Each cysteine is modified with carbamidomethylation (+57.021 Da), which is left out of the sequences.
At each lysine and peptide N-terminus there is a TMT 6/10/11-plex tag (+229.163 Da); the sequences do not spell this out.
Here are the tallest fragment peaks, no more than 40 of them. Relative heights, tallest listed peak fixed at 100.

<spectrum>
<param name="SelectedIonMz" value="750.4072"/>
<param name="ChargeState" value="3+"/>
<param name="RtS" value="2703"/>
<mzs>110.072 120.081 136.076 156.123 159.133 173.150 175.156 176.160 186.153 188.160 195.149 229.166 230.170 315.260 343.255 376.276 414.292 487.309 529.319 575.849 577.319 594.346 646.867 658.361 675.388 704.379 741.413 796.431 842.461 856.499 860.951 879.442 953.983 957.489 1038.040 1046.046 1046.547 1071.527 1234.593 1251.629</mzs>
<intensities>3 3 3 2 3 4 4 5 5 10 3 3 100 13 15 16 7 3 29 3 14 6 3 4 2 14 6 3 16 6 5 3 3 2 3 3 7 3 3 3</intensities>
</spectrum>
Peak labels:
376.276: y1
594.346: y2
741.413: y3
842.461: y4
957.489: y5
1071.527: y6
1234.593: y7
796.431: y8++
860.951: y9++
953.983: y11++
343.255: b1
414.292: b2
529.319: b3
658.361: b4
646.867: b7++
704.379: b8++
577.319: y2-NH3
315.260: a1
487.309: EK internal
120.081: Imm-F
136.076: Imm-Y
230.170: cleaved tag
Leading candidate: IADEKYNDTFW(diox)K
P(correct): 0.90
Alternative assignments: nothing close
PTMs: dioxidation on W11; Molecular formula: C95[13C]12H160N19[15N]3O30; Calculated monoisotopic mass: 2248.1984 Da; Cleavages seen: 11 of 11; Protein match: Endoplasmin (Hsp90b1, P08113); Protein positions: 475-486; Species: Mus musculus; Precursor neutral mass: 2248.200 Da

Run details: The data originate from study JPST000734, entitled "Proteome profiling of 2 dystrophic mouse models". The material is from Mus musculus. Sample details: strain: C57BL/6 background; material: tibialis anterior muscle; health: mixed: healthy and Duchenne muscular dystrophy models; time: 16 weeks of age; multiplexed genotypes: wild type, mdx, mdx52 (3 mice each); fraction: IEF fraction 54. Digested with trypsin. The fragmentation method was HCD, and the measurements were made on Q Exactive.